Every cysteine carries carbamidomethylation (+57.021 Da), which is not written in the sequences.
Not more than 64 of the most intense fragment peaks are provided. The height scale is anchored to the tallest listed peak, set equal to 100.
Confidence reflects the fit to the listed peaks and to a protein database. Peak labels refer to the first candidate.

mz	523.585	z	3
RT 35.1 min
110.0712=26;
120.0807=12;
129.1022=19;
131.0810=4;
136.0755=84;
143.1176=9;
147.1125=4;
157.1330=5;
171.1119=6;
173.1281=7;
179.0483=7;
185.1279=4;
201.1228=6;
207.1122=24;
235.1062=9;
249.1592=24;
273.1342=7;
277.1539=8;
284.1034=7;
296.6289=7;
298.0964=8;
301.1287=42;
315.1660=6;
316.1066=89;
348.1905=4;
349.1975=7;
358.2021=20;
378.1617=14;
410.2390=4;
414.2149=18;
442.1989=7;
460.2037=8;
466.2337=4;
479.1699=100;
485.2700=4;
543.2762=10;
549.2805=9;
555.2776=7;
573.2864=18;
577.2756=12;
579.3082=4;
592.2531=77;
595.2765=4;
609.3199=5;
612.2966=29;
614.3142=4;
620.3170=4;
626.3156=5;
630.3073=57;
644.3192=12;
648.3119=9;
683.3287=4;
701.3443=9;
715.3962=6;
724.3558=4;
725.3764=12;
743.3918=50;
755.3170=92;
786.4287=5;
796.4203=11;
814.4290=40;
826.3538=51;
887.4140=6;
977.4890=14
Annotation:
ion	m/z
y1	179.0483
y2	316.1066
y3	479.1699
y4	592.2531
y4(2+)	296.6289
y5	755.3170
y5(2+)	378.1617
y6	826.3538
b2	171.1119
b5	543.2762
b6	630.3073
b7	743.3918
b8	814.4290
b9	977.4890
y2-18	298.0964
b6-18	612.2966
b7-18	725.3764
b8-18	796.4203
a2	143.1176
a7	715.3962
a8	786.4287
int(LA-28)	157.1330
int(SL-28)	173.1281
int(LA)	185.1279
int(SL)	201.1228
int(AY-28)	207.1122
int(AY)	235.1062
int(YI-28)	249.1592
int(YH-28)	273.1342
int(YI)	277.1539
int(YH)	301.1287
int(LAY)	348.1905
int(IYH)	414.2149
int(KDES)	460.2037
int(YIYH)	577.2756
imm(H)	110.0712
imm(Y)	136.0755
Suggested sequence: GLKDESLAYIYHC (prob. 0.99)
Molecular formula: C70H105N17O22S; Monoisotopic mass: 1567.7341 Da; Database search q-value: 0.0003; Peptide ends: one end was not made by the enzyme

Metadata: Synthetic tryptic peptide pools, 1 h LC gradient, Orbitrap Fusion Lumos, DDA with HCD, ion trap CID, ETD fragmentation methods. Sample conditions: run type: standard; material: synthetic tryptic peptide pool. Fragmented using HCD. The sample consists of synthetic peptides.